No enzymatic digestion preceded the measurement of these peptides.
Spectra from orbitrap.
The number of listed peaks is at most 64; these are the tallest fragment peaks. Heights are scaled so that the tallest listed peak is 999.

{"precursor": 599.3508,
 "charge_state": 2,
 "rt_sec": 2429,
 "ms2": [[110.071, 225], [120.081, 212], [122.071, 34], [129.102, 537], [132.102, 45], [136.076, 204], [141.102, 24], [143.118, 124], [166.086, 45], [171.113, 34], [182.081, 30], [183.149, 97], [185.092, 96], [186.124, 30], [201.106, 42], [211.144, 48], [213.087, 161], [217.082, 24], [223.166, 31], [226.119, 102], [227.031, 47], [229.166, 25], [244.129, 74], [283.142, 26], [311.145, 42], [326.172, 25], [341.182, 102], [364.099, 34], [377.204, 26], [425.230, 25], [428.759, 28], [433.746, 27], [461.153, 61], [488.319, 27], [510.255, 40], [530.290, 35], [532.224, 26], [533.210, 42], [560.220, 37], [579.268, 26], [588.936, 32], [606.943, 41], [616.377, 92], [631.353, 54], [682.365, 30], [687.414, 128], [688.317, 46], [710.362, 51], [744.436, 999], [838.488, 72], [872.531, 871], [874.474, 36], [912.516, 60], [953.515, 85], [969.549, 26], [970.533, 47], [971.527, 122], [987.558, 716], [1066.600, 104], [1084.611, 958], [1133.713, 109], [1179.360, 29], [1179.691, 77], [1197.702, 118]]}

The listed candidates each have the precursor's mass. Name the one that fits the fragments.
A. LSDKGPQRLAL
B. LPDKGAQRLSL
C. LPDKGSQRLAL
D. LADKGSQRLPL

B. b and y ions matched: 3 for A, 12 for B, 9 for C and 4 for D.

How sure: very strong
Labelled peaks: 132.10 is y1, 183.15 is a2, 185.09 is int(PD-CO), 186.12 is int(KG), 211.14 is b2, 213.09 is int(PD), 244.13 is int(DK), 326.17 is b3, 341.18 is int(PDK), 425.23 is b8-NH3^2, 433.75 is b8^2, 488.32 is y4, 616.38 is y5, 687.41 is y6, 744.44 is y7, 872.53 is y8, 969.55 is y9-H2O, 970.53 is y9-NH3, 987.56 is y9, 1066.60 is b10, 1084.61 is y10, 1197.70 is prec